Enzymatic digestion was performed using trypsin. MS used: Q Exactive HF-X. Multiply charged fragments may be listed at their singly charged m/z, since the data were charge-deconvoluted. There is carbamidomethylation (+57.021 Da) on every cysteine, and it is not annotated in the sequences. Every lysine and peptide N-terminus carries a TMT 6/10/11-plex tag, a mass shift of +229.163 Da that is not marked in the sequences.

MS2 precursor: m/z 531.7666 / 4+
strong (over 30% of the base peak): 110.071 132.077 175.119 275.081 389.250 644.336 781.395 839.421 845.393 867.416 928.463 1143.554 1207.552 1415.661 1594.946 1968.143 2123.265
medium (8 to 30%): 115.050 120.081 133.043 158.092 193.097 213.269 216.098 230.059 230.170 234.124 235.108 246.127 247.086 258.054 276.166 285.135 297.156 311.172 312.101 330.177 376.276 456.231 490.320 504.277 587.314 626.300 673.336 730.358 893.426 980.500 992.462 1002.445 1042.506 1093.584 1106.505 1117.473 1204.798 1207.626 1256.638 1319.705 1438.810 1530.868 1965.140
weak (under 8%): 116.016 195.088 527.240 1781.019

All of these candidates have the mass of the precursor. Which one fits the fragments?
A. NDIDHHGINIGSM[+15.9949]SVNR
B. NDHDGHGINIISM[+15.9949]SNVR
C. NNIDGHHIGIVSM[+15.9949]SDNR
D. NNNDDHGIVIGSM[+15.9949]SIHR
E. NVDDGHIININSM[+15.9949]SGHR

Candidate E: NVDDGHIININSM[+15.9949]SGHR.

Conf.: 99%
Ion assignments:
imm(H)	110.07
y1-NH3	158.09
y1	175.12
intact tag	230.17
y4	456.23
y6-CH4SO	626.30
b4	673.34
b5	730.36
a6	839.42
b6	867.42
b7	980.50
b8	1093.58
b9	1207.63